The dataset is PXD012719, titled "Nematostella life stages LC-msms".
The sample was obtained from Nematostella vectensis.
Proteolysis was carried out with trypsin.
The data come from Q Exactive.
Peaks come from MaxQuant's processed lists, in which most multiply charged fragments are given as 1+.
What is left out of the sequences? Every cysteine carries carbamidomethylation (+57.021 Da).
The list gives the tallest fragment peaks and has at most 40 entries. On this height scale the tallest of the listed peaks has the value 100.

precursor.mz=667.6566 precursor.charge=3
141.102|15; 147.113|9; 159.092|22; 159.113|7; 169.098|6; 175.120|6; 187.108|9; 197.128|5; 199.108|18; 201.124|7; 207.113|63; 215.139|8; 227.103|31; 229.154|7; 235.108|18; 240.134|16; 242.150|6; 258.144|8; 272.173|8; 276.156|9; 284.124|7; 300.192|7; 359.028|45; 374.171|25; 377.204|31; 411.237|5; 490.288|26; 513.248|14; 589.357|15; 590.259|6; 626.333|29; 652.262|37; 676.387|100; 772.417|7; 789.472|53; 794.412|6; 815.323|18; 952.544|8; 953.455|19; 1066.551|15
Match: SFPEFYDYYISVITEK, 0.99
Matched intensity: 70%; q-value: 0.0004; Measured neutral mass: 1999.948 Da
Identified fragments: y(1) +K = 147.113, y(2) +E = 276.156, y(3) +T = 377.204, y(4) +I = 490.288, y(5) +V = 589.357, y(6) +S = 676.387, y(7) +I = 789.472, y(8) +Y = 952.544, b(2) +SF = 235.108, y(2)-H2O = 258.144, b(5)-H2O = 590.259, a(2) = 207.113, internal SV-CO = 159.113, internal SV-H2O = 169.098, internal SV = 187.108, internal IT-H2O = 197.128, internal PE-CO = 199.108, internal IS = 201.124, internal IT = 215.139, internal PE = 227.103, internal ISV = 300.192, internal FPE = 374.171, internal PEFYD = 652.262, internal PEFYDY = 815.323